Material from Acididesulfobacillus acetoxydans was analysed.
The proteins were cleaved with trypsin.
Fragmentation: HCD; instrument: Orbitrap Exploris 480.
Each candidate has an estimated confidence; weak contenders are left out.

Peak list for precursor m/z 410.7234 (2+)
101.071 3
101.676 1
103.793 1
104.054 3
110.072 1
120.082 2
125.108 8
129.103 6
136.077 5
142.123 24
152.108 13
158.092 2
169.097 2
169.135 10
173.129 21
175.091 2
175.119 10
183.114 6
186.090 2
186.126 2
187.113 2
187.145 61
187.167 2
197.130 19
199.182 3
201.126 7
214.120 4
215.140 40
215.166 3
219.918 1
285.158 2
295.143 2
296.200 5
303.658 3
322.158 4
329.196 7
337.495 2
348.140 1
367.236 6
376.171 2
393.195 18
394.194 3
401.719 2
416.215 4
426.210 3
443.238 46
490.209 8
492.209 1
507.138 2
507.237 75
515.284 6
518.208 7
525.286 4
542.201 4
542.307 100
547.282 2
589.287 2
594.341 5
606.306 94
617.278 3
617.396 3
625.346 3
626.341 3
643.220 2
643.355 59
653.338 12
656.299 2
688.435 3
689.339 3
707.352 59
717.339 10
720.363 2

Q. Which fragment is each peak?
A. 542.307 = y5-CH4SO, 606.306 = y5, 507.237 = y4, 187.145 = a2, 643.355 = y6-CH4SO, 707.352 = y6, 443.238 = y4-CH4SO, 215.140 = b2, 173.129 = int. TV-CO, 197.130 = b2-H2O, 393.195 = y3, 175.119 = y1, 490.209 = y4-NH3, 329.196 = y3-CH4SO, 201.126 = int. TV, 183.114 = int. TV-H2O, 296.200 = b3-H2O, 214.120 = int. VN, 322.158 = y2, 303.658 = y5^2+, 689.339 = y6-H2O, 104.054 = M immonium, 589.287 = y5-NH3, 295.143 = y5-NH3^2+, 401.719 = precursor-H2O^2+, 186.126 = int. VN-CO, 158.092 = y1-NH3, 285.158 = int. VNA, 376.171 = y3-NH3, 186.090 = int. NA

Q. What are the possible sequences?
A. LTVNAM(ox)R
Probability: 99%
Runners-up: none in contention

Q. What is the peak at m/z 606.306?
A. The ion observed at m/z 606.306 is y5. It represents the last 5 residues (VNAMR), charge 1+.

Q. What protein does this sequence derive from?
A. NADH-quinone oxidoreductase subunit D (nuoD, A0A8S0X0P8), residues 151 to 157.